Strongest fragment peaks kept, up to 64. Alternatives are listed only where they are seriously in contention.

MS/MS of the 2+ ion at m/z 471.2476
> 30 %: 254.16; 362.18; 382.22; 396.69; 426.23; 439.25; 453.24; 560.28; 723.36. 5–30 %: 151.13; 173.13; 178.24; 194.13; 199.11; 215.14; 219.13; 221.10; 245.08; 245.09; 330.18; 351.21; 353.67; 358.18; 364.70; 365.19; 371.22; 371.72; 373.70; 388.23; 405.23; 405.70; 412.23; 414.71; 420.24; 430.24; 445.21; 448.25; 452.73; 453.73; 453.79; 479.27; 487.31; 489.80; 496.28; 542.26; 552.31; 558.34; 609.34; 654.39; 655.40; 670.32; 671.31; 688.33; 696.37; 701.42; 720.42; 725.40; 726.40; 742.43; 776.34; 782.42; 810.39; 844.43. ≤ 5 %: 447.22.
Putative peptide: PRQPPM[Oxidation]SL
Conf.: almost certain
Other candidates: none found
Modified residues: oxidation on M6; Formula: C40H68N12O12S; Precursor error: +0.6 ppm; Bonds covered: 6 of 7; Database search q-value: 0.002; Measured neutral mass: 940.481 Da
Peak assignments: y2+ (219.13), b2+ (254.16), b6-NH3++ (353.67), b6++ (362.18), b3-NH3+ (365.19), b3+ (382.22), b7-H2O++ (396.69), b7++ (405.70), precursor-CH4SO++ (439.25), y4-H2O+ (445.21), b4+ (479.27), y5-CH4SO+ (496.28), y5-H2O+ (542.26), y5+ (560.28), y6-H2O+ (670.32), y6+ (688.33), b6+ (723.36), b7+ (810.39), y7+ (844.43)

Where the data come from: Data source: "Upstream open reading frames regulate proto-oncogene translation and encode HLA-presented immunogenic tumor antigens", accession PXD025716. The origin of the sample is Homo sapiens. Recorded for this sample: material: CD34-enriched hematopoietic progenitor cells from mobilized blood; clinical group: benign (no hematological malignancy); extract: HLA class I peptides (W6/32 immunoaffinity); method: nano-LC-MS/MS, Orbitrap Fusion Lumos, CID, positive. The peptides under study were measured in the absence of a protease digestion step. Acquired with CID fragmentation.